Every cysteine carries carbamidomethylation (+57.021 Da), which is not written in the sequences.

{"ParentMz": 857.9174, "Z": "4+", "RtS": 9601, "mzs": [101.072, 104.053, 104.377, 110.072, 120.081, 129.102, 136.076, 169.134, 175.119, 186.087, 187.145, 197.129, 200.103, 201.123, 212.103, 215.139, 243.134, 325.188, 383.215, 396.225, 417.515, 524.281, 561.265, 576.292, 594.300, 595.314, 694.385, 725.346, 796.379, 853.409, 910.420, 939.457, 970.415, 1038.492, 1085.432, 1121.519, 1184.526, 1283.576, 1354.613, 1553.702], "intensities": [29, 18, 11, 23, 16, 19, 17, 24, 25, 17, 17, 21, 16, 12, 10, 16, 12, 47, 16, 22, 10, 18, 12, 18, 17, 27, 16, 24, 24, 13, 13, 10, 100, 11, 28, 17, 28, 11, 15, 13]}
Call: GAHGATVMAGGQTIEVAPVQAQAVVDPTGCGDAHR
Match probability: 90%
Formula: C142H230N46O49S2
Calculated mass: 3427.6361 Da
Precursor mass error: +1.3 ppm
Intensity explained: 84%
Cleavages seen: 16 of 34
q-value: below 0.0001
Source protein: Carbohydrate kinase, PfkB family (L490_4209, A0ABR4RJV4)
Position in protein: 227-261
Taxon: Bordetella bronchiseptica
Measured neutral mass: 3427.640 Da
Peak assignments: {"y9": 970.415, "internal-PVQ": 325.188, "a2": 101.072, "y11": 1184.526, "y10": 1085.432, "y1": 175.119, "internal-PV-CO": 169.134, "b8": 725.346, "b9": 796.379, "Imm-H": 110.072, "internal-APVQ": 396.225, "internal-PV": 197.129, "Imm-M": 104.053, "b7-H2O": 576.292, "internal-PVQAQ": 524.281, "internal-GQ": 186.087, "b7": 594.300, "internal-TI-CO": 187.145, "b13-H2O": 1121.519, "y3": 383.215, "internal-TI": 215.139, "internal-QA": 200.103, "y13": 1354.613, "y15": 1553.702, "b11": 910.420, "b10": 853.409, "internal-IE": 243.134, "internal-TV": 201.123, "y16+++": 561.265, "b12": 1038.492, "y12": 1283.576, "y18++": 939.457}

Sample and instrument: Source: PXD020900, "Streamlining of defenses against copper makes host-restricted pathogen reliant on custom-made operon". The sample was sourced from Bordetella bronchiseptica. Sample details: material: cells; medium: Stainer-Scholte medium. The proteins were cleaved with trypsin. For these measurements the instrument was Q Exactive.